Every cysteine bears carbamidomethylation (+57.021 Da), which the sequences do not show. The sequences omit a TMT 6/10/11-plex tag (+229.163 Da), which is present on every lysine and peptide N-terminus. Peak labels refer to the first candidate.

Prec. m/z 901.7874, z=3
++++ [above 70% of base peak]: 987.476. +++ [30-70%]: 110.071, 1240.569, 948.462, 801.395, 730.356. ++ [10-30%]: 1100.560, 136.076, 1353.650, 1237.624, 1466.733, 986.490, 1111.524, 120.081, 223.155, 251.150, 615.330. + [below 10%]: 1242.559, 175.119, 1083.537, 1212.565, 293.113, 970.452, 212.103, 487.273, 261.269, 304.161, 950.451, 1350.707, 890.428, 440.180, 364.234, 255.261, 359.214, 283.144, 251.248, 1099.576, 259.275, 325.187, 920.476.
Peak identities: 175.119 is y1 +R, 304.161 is y2 +Q[+0.9840], 890.428 is y7, 987.476 is y8 +P, 1100.560 is y9 +L, 1237.624 is y10 +H, 1350.707 is y11 +L, 359.214 is b1 +E, 487.273 is b2 +Q, 615.330 is b3 +Q, 730.356 is b4 +N[+0.9840], 801.395 is b5 +A, 948.462 is b6 +F, 1111.524 is b7 +Y, 1240.569 is b8 +E, 1353.650 is b9 +I, 1466.733 is b10 +L, 970.452 is y8-NH3, 1083.537 is y9-NH3, 212.103 is int. PN, 223.155 is int. LH-CO, 251.150 is int. LH, 293.113 is int. YE, 325.187 is int. LPN, 364.234 is int. ILH, 440.180 is int. FYE, 110.071 is H immonium, 120.081 is F immonium, 136.076 is Y immonium
Sequences that fit:
1) EQQN[+0.9840]AFYEILHLPNLTEEQ[+0.9840]R (95%)
Modifications: deamidation on N4 and deamidation on Q19; Formula: C117[13C]4H184N29[15N]O40; Bond coverage: 15 of 19; Source protein: Immunoglobulin G-binding protein A (spa, P38507); Taxon: Staphylococcus aureus

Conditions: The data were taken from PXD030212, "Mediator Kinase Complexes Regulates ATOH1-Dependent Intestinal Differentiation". Source species: Mus musculus. Sample details: material: small intestinal organoids. The sample was digested using trypsin. The spectra were recorded on Orbitrap Exploris 480.